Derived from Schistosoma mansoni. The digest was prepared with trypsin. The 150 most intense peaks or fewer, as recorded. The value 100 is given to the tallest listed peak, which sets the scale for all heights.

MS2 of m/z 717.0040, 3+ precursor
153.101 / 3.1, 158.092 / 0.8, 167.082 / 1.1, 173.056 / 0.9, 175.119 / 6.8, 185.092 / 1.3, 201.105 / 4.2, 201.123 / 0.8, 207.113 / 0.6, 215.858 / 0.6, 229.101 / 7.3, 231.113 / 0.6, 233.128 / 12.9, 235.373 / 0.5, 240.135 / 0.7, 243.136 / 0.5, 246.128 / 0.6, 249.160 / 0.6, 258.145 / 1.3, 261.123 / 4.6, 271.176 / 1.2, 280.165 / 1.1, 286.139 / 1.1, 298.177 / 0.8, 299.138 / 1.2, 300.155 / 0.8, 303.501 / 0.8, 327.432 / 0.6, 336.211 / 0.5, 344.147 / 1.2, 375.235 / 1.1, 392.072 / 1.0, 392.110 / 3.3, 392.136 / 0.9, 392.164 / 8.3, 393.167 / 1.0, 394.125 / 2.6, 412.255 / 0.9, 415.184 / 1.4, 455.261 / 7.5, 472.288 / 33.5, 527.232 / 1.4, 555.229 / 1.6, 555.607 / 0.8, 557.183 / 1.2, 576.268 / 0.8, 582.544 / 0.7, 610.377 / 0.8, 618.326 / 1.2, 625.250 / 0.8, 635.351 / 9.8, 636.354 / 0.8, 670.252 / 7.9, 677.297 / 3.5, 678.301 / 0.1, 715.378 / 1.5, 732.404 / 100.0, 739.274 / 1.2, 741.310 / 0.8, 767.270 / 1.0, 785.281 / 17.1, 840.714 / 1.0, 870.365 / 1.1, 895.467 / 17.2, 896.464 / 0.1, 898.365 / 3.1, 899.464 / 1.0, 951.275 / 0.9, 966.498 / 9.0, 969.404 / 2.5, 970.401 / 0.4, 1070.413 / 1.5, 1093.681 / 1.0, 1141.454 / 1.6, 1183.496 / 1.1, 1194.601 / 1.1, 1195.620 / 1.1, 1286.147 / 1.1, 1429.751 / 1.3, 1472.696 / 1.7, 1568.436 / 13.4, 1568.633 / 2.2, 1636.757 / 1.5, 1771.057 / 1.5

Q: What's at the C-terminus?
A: R = arginine.

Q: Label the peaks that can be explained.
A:
y_6	732.404
y_4	472.288
y_7	895.467
int PMYYDD	785.281
int YP-CO	233.128
y_5	635.351
y_8	966.498
int PMY	392.164
int PMYYD	670.252
y_4-NH3	455.261
int PM	229.101
y_1	175.119
int YP	261.123
int PM-CO	201.105
b_6	677.297
int YDD	394.125
y_12	1472.696
int PMYY	555.229
b_9	1070.413
y_6-NH3	715.378
int DDLA	415.184
a_3	258.145
int PS	185.092
y_2-NH3	271.176
int YYDD	557.183
y_5-NH3	618.326
int DDL	344.147
b_10	1183.496
int PSI-H2O	280.165
int PS-H2O	167.082
y_3	375.235
b_3	286.139
int PMY iso1	393.167
b_2	173.056
int SI	201.123
y_5 iso1	636.354
int DLA	300.155
int PSI	298.177
y_1-NH3	158.092
y_7 iso1	896.464
b_6 iso1	678.301

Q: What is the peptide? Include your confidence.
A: N(deam)GIPMYYDDLAYPYPSIR
Posterior probability: 95%

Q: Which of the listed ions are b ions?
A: b2, b3, b6, b9 and b10.

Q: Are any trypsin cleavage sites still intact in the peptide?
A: The peptide contains none.

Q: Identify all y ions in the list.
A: y1, y3, y4, y5, y6, y7, y8 and y12.